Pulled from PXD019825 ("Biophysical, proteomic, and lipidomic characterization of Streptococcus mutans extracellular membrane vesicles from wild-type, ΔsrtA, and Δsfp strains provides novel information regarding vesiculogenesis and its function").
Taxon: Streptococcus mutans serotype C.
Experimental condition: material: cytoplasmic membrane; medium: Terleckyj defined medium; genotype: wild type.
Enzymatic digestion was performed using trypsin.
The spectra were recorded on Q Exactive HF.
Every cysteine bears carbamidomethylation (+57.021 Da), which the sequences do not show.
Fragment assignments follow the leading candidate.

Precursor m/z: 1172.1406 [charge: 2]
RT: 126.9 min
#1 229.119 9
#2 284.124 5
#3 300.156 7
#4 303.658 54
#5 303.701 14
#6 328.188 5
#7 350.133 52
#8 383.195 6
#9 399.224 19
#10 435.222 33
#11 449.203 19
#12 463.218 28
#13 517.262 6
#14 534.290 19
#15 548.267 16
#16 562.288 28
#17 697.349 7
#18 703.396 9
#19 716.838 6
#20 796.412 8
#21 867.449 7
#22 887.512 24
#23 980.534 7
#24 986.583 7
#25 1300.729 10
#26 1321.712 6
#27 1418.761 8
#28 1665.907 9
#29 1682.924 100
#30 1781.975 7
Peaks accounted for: y6 at 703.40, y8 at 887.51, y9 at 986.58, y12 at 1300.73, y16 at 1682.92, y17 at 1781.98, b3 at 350.13, b4 at 463.22, b5 at 562.29, y16-NH3 at 1665.91, a4 at 435.22, a5 at 534.29, int. DI at 229.12, int. PEG at 284.12, int. ADI at 300.16, int. ADIV at 399.22
Best candidate: YADIVVPEGVSNLVAIDLINTK
Chance of being right: 0.90
Share of listed intensity explained: 69%
Taxon: Streptococcus mutans
Order taken from the database: Y1-D3, P7-V10, S11-L13, A15-I16, D17-K22